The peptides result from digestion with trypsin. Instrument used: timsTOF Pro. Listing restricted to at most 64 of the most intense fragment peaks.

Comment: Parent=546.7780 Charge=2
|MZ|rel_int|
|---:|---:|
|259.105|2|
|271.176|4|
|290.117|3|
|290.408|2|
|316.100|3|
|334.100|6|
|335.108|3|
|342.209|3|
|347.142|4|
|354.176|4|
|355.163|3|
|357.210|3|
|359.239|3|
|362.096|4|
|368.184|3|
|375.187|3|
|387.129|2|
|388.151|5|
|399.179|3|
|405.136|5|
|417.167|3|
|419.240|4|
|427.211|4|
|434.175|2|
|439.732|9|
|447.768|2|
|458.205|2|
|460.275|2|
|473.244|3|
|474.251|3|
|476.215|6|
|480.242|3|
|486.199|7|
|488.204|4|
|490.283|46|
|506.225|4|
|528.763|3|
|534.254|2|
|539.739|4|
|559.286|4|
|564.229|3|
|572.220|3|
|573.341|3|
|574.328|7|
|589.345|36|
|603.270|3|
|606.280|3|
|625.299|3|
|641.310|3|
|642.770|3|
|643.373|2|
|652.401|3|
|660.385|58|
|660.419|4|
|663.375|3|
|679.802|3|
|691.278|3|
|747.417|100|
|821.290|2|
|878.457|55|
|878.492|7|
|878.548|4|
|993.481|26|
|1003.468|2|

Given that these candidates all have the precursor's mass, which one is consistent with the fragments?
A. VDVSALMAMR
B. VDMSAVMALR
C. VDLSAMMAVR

Selected: B, VDMSAVMALR.

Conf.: 99%
Explained peaks:
- y3+, 359.239
- y4+, 490.283
- y5+, 589.345
- y6+, 660.385
- y7+, 747.417
- y8+, 878.457
- y8++, 439.732
- y9+, 993.481
- y2-NH3+, 271.176
- y3-NH3+, 342.209
- b5-H2O+, 486.199
- internal MSA, 290.117